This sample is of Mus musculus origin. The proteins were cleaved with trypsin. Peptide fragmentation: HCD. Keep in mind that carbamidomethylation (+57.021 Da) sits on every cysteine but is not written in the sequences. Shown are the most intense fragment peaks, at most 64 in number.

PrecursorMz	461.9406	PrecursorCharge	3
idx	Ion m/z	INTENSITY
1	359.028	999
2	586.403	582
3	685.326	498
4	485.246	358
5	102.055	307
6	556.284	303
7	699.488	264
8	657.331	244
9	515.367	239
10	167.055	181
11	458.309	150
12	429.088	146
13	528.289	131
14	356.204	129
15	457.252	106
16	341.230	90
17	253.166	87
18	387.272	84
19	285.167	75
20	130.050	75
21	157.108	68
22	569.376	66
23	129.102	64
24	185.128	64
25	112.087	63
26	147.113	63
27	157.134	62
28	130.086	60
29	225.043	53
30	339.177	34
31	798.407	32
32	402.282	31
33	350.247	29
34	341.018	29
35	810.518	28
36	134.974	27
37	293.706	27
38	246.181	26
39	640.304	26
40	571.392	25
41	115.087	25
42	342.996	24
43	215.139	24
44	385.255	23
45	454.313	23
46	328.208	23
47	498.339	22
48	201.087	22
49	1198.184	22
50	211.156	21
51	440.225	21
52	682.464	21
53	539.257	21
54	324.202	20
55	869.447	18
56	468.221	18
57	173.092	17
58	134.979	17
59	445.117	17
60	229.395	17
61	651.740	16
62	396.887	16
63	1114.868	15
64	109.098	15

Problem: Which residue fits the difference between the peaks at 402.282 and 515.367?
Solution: The residue mass of leucine or isoleucine (L/I) is 113.084, which matches the gap of 113.085.

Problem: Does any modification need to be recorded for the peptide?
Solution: No, there is none to report.

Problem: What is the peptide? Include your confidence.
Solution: RQAEAELALRVK
How sure: very strong, 99%

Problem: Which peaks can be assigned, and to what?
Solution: imm. E at 102.06, imm. R-17 at 112.09, y1-18 at 129.10, y1-17 at 130.09, y1 at 147.11, internal LA-28 at 157.13, internal AE-28 at 173.09, internal LA at 185.13, internal AE at 201.09, y2 at 246.18, b2 at 285.17, y5^2 at 293.71, a3 at 328.21, b3-17 at 339.18, internal ALR at 341.23, y6^2 at 350.25, b3 at 356.20, y3-17 at 385.26, y3 at 402.28, internal LALR at 454.31, a4 at 457.25, b4-17 at 468.22, b4 at 485.25, y4-17 at 498.34, y4 at 515.37, a5 at 528.29, b5-17 at 539.26, b5 at 556.28, y5-17 at 569.38, y5 at 586.40, a6 at 657.33, y6-17 at 682.46, b6 at 685.33, y6 at 699.49, b7 at 798.41, y7-18 at 810.52, b8 at 869.45

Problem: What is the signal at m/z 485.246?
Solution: It is b4 at m/z 485.246: the first 4 residues (RQAE), charge 1+.

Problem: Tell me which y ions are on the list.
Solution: y1, y2, y3, y4, y5 and y6.